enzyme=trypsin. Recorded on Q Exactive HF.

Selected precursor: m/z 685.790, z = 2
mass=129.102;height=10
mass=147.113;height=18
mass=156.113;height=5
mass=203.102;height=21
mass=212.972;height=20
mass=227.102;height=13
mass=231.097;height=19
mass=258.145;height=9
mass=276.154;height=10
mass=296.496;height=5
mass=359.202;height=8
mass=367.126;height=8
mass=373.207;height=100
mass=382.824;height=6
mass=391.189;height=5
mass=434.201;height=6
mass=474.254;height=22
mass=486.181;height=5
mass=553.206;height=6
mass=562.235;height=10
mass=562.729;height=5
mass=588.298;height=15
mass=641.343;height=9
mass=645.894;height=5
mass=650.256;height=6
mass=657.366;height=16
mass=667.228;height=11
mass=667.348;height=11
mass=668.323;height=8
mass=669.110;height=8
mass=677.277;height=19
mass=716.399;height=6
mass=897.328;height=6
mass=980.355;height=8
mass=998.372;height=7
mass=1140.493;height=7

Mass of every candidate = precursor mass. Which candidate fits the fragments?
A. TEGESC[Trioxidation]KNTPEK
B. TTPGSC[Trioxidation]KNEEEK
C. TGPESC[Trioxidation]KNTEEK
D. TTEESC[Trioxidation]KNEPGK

A (TEGESC[Trioxidation]KNTPEK).

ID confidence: 85%
Fragment matches: 373.21 -> y(3), 474.25 -> y(4), 203.10 -> a(2), 677.28 -> p-NH3^2, 231.10 -> b(2), 147.11 -> y(1), 588.30 -> y(5), 227.10 -> PE internal, 276.15 -> y(2), 562.24 -> y(10)-NH3^2, 129.10 -> y(1)-H2O, 258.15 -> y(2)-H2O, 980.36 -> b(9)-H2O, 367.13 -> SC[Trioxidation]K internal, 998.37 -> b(9), 1140.49 -> y(10), 434.20 -> y(7)^2, 897.33 -> b(8), 716.40 -> y(6), 486.18 -> b(5)-H2O